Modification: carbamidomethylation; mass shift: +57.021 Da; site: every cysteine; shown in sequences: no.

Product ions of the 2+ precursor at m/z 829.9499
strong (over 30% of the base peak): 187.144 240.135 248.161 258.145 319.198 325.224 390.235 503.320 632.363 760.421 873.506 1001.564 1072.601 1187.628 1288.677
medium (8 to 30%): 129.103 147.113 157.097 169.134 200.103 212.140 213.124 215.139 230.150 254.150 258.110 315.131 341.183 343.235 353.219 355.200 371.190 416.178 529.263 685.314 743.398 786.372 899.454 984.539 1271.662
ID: VGTITDAQIQEIAATK (99%)
Mods: none | Elemental formula: C71H123N19O26 | Precursor mass error: -2.1 ppm | Cleavages seen: 14 of 15 | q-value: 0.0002 | Protein: Large ribosomal subunit protein uL11 (rplK, Q9KV34)
Peaks accounted for: y12 1288.677 | b3 258.145 | b3-H2O 240.135 | y4 390.235 | y8 873.506 | y11 1187.628 | y7 760.421 | y10 1072.601 | int. TI-CO 187.144 | y9 1001.564 | y5 503.320 | y2 248.161 | y3 319.198 | y6 632.363 | y7-NH3 743.398 | int. TI 215.139 | b4-H2O 353.219 | b2 157.097 | int. IQE 371.190 | int. TDAQ 416.178 | int. AQ 200.103 | y1 147.113 | y9-NH3 984.539 | a2 129.103 | a3 230.150 | int. DAQ 315.131 | int. QE 258.110

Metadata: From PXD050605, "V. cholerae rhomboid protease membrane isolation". Material from Vibrio cholerae O1 biovar El Tor str. N16961 was analysed. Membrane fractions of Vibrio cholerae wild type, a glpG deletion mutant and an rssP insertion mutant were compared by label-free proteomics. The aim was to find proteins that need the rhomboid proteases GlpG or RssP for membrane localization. Experimental condition: strain: N16961; material: membrane fraction; fraction: gel band 10. Digestion: trypsin. Instrument used: Orbitrap Fusion Lumos.